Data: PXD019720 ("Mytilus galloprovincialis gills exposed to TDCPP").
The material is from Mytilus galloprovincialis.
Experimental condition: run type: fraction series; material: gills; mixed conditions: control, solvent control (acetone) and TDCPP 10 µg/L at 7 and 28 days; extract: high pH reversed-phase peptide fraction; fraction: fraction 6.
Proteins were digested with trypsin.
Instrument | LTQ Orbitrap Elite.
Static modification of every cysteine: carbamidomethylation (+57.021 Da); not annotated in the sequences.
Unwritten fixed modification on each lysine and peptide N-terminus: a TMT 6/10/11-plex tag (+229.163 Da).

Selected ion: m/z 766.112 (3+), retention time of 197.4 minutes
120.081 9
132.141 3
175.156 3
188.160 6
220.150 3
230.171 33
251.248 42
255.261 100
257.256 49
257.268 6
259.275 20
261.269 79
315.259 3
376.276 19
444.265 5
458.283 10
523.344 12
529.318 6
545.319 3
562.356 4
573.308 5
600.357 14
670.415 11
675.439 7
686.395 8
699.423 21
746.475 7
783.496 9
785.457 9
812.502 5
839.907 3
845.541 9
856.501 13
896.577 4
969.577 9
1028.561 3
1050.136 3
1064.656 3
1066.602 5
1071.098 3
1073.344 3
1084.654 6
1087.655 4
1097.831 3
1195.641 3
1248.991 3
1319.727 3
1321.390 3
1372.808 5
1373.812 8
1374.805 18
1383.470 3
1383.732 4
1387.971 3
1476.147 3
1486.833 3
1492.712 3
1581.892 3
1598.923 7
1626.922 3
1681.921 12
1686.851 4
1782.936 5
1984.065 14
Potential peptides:
#1 IDAAVIRDDTTILFFK (0.99)
Chemical formula: C101[13C]8H176N22[15N]2O29; Calculated monoisotopic mass: 2295.3244 Da; Bond coverage: 10 of 15; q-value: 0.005; Source protein: Matrix metalloproteinase-14 (Membrane-inserted) (MGAL_10B064187, A0A8B6GWE8); Position in protein: 441-456; Organism: Mytilus galloprovincialis; Observed mass: 2295.314 Da; Residues whose order the peaks leave open: I1-D2, R7-T11
Peak identities: 376.276 is y1, 523.344 is y2, 670.415 is y3, 783.496 is y4, 896.577 is y5, 458.283 is b2, 529.318 is b3, 600.357 is b4, 699.423 is b5, 812.502 is b6, 1626.922 is b13, 1066.602 is b8-17, 1383.732 is b11-17, 315.259 is a1, 1598.923 is a13, 120.081 is F immonium, 230.171 is whole tag